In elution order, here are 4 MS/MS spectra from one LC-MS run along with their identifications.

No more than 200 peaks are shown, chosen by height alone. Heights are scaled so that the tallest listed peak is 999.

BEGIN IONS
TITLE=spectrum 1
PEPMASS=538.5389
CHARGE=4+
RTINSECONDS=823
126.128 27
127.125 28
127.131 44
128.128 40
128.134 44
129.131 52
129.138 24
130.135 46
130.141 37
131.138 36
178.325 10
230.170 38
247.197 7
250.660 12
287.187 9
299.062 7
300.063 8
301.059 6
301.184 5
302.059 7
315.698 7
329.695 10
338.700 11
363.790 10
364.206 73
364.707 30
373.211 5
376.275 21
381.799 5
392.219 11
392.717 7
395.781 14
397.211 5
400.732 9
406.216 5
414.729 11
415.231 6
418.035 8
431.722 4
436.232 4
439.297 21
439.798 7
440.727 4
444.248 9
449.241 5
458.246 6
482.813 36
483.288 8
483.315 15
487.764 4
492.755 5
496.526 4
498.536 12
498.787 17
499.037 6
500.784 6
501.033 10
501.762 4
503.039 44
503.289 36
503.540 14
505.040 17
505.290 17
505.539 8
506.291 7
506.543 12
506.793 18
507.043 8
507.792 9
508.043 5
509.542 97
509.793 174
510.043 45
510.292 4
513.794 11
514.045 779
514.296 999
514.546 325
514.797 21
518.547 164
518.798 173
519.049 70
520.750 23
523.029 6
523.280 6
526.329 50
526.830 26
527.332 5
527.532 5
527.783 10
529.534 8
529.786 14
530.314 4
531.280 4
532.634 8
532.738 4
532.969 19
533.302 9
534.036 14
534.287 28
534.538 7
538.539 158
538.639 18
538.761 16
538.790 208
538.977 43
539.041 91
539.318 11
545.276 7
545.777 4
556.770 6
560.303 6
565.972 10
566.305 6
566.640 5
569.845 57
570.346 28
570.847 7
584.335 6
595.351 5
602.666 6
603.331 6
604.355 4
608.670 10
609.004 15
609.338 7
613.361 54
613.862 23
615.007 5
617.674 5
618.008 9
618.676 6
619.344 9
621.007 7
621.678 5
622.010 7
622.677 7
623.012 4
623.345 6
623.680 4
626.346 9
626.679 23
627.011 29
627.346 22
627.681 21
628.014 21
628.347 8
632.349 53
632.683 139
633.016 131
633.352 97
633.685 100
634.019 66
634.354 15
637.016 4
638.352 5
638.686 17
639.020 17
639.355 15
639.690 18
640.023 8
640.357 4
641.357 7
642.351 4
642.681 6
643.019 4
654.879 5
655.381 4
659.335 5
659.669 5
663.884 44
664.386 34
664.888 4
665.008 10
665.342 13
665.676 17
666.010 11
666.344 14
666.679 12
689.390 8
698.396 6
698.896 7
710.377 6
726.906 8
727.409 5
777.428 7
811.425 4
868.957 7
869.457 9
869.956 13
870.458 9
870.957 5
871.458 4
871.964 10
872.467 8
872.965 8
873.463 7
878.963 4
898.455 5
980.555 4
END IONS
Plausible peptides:
  [TMT6plex]-NRTGS[Phospho]TSSSSSGK[TMT6plex]K[TMT6plex] - 95%
Peak assignments: 376.28 -> y1, 395.78 -> y3(2+), 439.30 -> y4(2+), 482.81 -> y5(2+), 526.33 -> y6(2+), 569.85 -> y7(2+), 613.36 -> y8(2+), 663.88 -> y9(2+), 250.66 -> b2(2+), 301.18 -> b3(2+), 329.70 -> b4(2+), 604.36 -> y8-18(2+), 654.88 -> y9-18(2+), 698.40 -> y10-98(2+), 726.91 -> y11-98(2+), 777.43 -> y12-98(2+), 483.29 -> b2-17, 584.34 -> b3-17, 641.36 -> b4-17, 364.21 -> b5-98(2+), 414.73 -> b6-98(2+), 458.25 -> b7-98(2+), 501.76 -> b8-98(2+), 545.28 -> b9-98(2+), 514.05 -> precursor-98(4+), 534.04 -> precursor-18(4+), 534.29 -> precursor-17(4+), 538.54 -> precursor(4+), 230.17 -> intact tag, 126.13 -> tag reporter, 127.13 -> tag reporter, 127.13 -> tag reporter, 128.13 -> tag reporter, 128.13 -> tag reporter, 129.13 -> tag reporter, 129.14 -> tag reporter, 130.14 -> tag reporter, 130.14 -> tag reporter, 131.14 -> tag reporter, 364.71 -> b5-98(2+)+i, 415.23 -> b6-98(2+)+i, 439.80 -> y4(2+)+i, 483.32 -> y5(2+)+i, 514.30 -> precursor-98(4+)+i, 514.55 -> precursor-98(4+)+2i, 514.80 -> precursor-98(4+)+3i, 526.83 -> y6(2+)+i, 527.33 -> y6(2+)+2i, 534.54 -> precursor-17(4+)+i, 538.79 -> precursor(4+)+i, 539.04 -> precursor(4+)+2i, 545.78 -> b9-98(2+)+i, 570.35 -> y7(2+)+i, 570.85 -> y7(2+)+2i, 613.86 -> y8(2+)+i, 655.38 -> y9-18(2+)+i, 664.39 -> y9(2+)+i, 664.89 -> y9(2+)+2i, 698.90 -> y10-98(2+)+i, 727.41 -> y11-98(2+)+i

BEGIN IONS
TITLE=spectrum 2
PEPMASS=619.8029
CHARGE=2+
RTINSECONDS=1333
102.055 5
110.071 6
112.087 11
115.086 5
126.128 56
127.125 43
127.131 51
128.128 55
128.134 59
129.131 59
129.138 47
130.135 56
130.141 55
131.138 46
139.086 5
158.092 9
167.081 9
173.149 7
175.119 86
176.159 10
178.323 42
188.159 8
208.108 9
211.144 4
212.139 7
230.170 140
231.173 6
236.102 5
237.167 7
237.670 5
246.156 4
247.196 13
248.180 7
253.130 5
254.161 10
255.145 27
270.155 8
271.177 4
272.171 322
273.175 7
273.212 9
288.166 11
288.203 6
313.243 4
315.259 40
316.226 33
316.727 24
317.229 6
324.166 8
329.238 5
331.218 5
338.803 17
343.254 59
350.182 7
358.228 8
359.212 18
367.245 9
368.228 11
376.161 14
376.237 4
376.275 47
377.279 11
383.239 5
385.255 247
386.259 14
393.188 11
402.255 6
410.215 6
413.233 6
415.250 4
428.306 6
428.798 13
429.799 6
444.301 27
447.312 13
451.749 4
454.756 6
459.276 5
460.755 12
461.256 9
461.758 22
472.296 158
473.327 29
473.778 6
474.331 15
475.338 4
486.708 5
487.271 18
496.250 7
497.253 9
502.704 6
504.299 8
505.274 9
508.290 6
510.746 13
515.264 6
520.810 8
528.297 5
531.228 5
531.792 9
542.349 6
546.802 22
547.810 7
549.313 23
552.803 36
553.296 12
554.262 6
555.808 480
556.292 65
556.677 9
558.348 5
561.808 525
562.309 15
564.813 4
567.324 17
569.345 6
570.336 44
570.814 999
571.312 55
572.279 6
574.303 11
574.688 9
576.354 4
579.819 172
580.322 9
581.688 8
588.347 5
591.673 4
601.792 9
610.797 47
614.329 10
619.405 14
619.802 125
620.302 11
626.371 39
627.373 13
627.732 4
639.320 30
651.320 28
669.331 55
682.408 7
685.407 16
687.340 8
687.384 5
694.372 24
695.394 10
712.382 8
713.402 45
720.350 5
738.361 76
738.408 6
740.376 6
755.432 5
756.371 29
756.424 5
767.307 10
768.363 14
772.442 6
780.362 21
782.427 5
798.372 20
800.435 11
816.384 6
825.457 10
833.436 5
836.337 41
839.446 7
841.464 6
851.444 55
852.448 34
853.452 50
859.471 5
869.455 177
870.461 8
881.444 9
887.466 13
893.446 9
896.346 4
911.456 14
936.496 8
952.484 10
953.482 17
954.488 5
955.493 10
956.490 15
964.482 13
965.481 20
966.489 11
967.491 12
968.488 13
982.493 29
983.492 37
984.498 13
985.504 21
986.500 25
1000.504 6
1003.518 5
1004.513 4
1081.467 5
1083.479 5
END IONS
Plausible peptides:
  [TMT6plex]-IEPGSSS[Phospho]PR - 98%
Peak assignments: 175.12 -> y1, 272.17 -> y2, 767.31 -> y7, 896.35 -> y8, 343.25 -> b1, 472.30 -> b2, 569.35 -> b3, 626.37 -> b4, 713.40 -> b5, 800.44 -> b6, 158.09 -> y1-17, 254.16 -> y2-18, 255.15 -> y2-17, 572.28 -> y6-98, 669.33 -> y7-98, 798.37 -> y8-98, 695.39 -> b5-18, 782.43 -> b6-18, 869.46 -> b7-98, 315.26 -> a1, 444.30 -> a2, 685.41 -> a5, 772.44 -> a6, 570.81 -> precursor-98(2+), 610.80 -> precursor-18(2+), 619.80 -> precursor(2+), 102.06 -> immonium E, 112.09 -> immonium R-17, 230.17 -> intact tag, 126.13 -> tag reporter, 127.13 -> tag reporter, 127.13 -> tag reporter, 128.13 -> tag reporter, 128.13 -> tag reporter, 129.13 -> tag reporter, 129.14 -> tag reporter, 130.14 -> tag reporter, 130.14 -> tag reporter, 131.14 -> tag reporter, 231.17 -> intact tag+i, 273.18 -> y2+i, 571.31 -> precursor-98(2+)+i, 620.30 -> precursor(2+)+i, 627.37 -> b4+i, 870.46 -> b7-98+i

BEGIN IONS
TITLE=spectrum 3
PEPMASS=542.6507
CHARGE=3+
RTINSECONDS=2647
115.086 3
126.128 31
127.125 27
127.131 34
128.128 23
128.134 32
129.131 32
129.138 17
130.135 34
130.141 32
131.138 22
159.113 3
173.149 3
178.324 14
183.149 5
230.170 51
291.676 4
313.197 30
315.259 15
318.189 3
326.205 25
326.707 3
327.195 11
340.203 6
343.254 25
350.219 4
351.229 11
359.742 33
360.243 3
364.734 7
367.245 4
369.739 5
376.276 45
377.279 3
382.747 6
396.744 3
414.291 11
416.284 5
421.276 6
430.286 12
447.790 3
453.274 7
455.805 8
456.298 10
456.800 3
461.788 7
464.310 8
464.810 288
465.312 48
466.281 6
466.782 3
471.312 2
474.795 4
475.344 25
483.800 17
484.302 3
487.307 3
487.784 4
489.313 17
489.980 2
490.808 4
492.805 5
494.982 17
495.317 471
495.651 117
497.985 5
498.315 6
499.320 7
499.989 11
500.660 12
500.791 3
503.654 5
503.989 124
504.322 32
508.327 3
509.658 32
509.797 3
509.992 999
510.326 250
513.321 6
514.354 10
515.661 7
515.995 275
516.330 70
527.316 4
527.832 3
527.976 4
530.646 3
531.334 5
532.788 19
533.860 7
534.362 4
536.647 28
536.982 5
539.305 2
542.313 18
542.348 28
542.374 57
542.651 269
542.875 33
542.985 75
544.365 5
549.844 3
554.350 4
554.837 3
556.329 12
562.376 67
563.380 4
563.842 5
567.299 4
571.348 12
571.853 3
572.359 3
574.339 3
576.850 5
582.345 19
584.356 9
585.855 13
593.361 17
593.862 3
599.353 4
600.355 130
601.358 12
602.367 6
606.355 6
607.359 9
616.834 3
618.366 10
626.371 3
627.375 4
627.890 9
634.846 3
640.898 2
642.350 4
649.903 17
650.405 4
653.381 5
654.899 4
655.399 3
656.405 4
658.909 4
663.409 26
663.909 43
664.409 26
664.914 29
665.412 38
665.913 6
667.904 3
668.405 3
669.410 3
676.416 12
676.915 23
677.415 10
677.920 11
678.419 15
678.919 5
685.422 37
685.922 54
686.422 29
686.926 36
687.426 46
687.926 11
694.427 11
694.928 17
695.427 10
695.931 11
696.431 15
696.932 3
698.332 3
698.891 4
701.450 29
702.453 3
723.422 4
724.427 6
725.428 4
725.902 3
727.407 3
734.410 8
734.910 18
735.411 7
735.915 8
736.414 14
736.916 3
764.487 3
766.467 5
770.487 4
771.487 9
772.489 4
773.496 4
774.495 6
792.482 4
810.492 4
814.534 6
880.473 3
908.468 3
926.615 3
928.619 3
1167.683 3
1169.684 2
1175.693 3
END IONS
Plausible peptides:
  [TMT6plex]-ISTS[Phospho]PIRSVK[TMT6plex] - 85%
  [TMT6plex]-IST[Phospho]SPIRSVK[TMT6plex] - 10%
Same sequence; the site is what is uncertain.
Peak assignments for the first candidate: 376.28 -> y1, 475.34 -> y2, 562.38 -> y3, 359.74 -> y4(2+), 416.28 -> y5(2+), 928.62 -> y6, 464.81 -> y6(2+), 642.35 -> y9(2+), 343.25 -> b1, 430.29 -> b2, 531.33 -> b3, 698.33 -> b4, 908.47 -> b6, 532.79 -> b7(2+), 544.37 -> y3-18, 701.45 -> y4-17, 351.23 -> y4-17(2+), 814.53 -> y5-17, 455.81 -> y6-18(2+), 456.30 -> y6-17(2+), 499.32 -> y7-98(2+), 539.31 -> y7-18(2+), 549.84 -> y8-98(2+), 593.36 -> y9-98(2+), 513.32 -> b3-18, 600.36 -> b4-98, 810.49 -> b6-98, 483.80 -> b7-98(2+), 527.32 -> b8-98(2+), 567.30 -> b8-18(2+), 576.85 -> b9-98(2+), 616.83 -> b9-18(2+), 315.26 -> a1, 880.47 -> a6, 509.99 -> precursor-98(3+), 536.65 -> precursor-18(3+), 542.65 -> precursor(3+), 367.25 -> int(PIR), 230.17 -> intact tag, 126.13 -> tag reporter, 127.13 -> tag reporter, 127.13 -> tag reporter, 128.13 -> tag reporter, 128.13 -> tag reporter, 129.13 -> tag reporter, 129.14 -> tag reporter, 130.14 -> tag reporter, 130.14 -> tag reporter, 131.14 -> tag reporter, 360.24 -> y4(2+)+i, 377.28 -> y1+i, 456.80 -> y6-17(2+)+i, 465.31 -> y6(2+)+i, 484.30 -> b7-98(2+)+i, 510.33 -> precursor-98(3+)+i, 536.98 -> precursor-18(3+)+i, 542.99 -> precursor(3+)+i, 563.38 -> y3+i, 593.86 -> y9-98(2+)+i, 601.36 -> b4-98+i, 602.37 -> b4-98+2i, 702.45 -> y4-17+i

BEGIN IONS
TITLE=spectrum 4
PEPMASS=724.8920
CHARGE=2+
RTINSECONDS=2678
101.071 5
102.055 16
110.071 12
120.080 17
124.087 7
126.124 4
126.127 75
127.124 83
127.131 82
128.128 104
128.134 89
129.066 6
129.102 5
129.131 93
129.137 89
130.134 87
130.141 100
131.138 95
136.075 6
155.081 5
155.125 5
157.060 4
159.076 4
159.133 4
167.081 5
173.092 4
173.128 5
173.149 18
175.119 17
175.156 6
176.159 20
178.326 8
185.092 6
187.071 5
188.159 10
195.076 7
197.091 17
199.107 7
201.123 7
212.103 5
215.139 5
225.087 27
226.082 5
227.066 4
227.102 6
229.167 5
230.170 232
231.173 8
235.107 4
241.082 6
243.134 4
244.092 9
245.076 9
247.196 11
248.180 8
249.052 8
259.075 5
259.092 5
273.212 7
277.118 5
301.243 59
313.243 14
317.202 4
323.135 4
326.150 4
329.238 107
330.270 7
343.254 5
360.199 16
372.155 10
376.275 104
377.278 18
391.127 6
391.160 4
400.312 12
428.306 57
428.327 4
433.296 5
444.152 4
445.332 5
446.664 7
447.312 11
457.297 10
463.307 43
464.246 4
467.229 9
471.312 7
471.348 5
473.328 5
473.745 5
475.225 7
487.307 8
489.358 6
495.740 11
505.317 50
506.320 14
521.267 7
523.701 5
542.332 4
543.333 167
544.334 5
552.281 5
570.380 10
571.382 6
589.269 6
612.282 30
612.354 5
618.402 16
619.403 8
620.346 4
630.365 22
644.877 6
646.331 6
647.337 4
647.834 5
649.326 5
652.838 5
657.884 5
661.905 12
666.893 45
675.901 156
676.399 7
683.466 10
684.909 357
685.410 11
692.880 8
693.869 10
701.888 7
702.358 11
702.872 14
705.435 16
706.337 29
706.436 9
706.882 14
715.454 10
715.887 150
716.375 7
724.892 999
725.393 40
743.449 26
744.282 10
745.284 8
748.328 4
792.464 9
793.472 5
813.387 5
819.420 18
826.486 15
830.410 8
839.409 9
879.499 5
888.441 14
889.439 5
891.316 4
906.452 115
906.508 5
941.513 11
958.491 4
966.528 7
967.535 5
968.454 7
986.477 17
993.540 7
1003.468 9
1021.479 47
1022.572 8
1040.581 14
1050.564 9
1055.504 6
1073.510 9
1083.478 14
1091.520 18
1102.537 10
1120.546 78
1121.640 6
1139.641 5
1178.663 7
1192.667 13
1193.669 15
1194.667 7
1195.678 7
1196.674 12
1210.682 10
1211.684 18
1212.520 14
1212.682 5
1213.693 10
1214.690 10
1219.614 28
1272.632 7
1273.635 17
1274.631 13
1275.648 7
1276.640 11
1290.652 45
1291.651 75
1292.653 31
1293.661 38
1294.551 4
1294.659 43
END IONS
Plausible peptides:
  [TMT6plex]-VVDSLY[Phospho]SK[TMT6plex] - 99%
Peak assignments: 376.28 -> y1, 463.31 -> y2, 706.34 -> y3, 819.42 -> y4, 906.45 -> y5, 1021.48 -> y6, 1120.55 -> y7, 329.24 -> b1, 428.31 -> b2, 543.33 -> b3, 630.37 -> b4, 743.45 -> b5, 986.48 -> b6, 1073.51 -> b7, 888.44 -> y5-18, 1003.47 -> y6-18, 1102.54 -> y7-18, 612.35 -> b4-18, 1055.50 -> b7-18, 301.24 -> a1, 400.31 -> a2, 715.45 -> a5, 675.90 -> precursor-98(2+), 715.89 -> precursor-18(2+), 716.38 -> precursor-17(2+), 724.89 -> precursor(2+), 173.13 -> int(SL-28), 201.12 -> int(SL), 444.15 -> int(SLY[Phospho]), 136.08 -> immonium Y, 230.17 -> intact tag, 126.12 -> tag reporter, 126.13 -> tag reporter, 127.12 -> tag reporter, 127.13 -> tag reporter, 128.13 -> tag reporter, 128.13 -> tag reporter, 129.13 -> tag reporter, 129.14 -> tag reporter, 130.13 -> tag reporter, 130.14 -> tag reporter, 131.14 -> tag reporter, 231.17 -> intact tag+i, 377.28 -> y1+i, 544.33 -> b3+i, 676.40 -> precursor-98(2+)+i, 725.39 -> precursor(2+)+i, 889.44 -> y5-18+i

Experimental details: The sample originates from Mus musculus. Sample conditions: strain: C57BL/6J; material: quadriceps muscle; extract: TiO2 phosphopeptide enrichment (acetyl-lysine flow-through); sex: female; mixed groups: young, aged, aged + Corylin, pooled reference. Protease for the digest: trypsin. Spectrometer: Orbitrap Fusion Lumos.